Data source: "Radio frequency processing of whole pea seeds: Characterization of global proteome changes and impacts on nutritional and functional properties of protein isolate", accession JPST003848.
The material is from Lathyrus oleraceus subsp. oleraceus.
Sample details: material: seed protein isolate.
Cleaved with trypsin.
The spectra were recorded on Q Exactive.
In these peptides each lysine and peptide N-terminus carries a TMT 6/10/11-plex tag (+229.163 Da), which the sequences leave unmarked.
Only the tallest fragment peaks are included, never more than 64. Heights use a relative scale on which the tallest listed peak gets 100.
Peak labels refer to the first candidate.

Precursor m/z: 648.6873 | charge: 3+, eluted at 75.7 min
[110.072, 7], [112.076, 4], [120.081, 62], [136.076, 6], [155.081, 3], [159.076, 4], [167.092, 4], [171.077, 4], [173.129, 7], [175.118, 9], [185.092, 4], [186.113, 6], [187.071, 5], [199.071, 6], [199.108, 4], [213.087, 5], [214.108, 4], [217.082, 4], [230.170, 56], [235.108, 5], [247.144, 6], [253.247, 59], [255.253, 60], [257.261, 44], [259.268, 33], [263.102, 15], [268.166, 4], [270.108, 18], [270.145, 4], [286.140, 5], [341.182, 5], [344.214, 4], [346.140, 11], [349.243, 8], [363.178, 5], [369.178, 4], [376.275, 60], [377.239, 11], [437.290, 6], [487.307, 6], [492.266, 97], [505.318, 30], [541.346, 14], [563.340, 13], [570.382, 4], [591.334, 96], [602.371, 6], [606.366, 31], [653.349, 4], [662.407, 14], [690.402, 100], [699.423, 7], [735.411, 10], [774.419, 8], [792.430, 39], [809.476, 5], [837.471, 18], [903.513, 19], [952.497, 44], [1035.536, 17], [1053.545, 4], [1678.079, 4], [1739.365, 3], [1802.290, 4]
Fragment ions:
y1 +K 376.28
y2 +E 505.32
y3 +T 606.37
y4 +E 735.41
y5 +G 792.43
b1 +F 377.24
b2 +D 492.27
b3 +V 591.33
b4 +V 690.40
b5 +F 837.47
b6 +D 952.50
b7 +T 1053.55
y2-18 487.31
y5-18 774.42
b7-18 1035.54
a1 349.24
a3 563.34
a4 662.41
a5 809.48
int(GE-28) 159.08
int(GE) 187.07
int(DT-18) 199.07
int(DT) 217.08
int(FD-28) 235.11
int(VF) 247.14
int(FD) 263.10
int(VGE) 286.14
immonium F 120.08
tag ion 230.17
Potential peptides:
1. FDVVFDTVGETEK: 99%
Modified residues: only the fixed ones
Elemental formula: C83[13C]8H140N16[15N]2O28
Explained intensity: 67%
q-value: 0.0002
Neutral mass: 1943.040 Da
Residues whose order the peaks leave open: none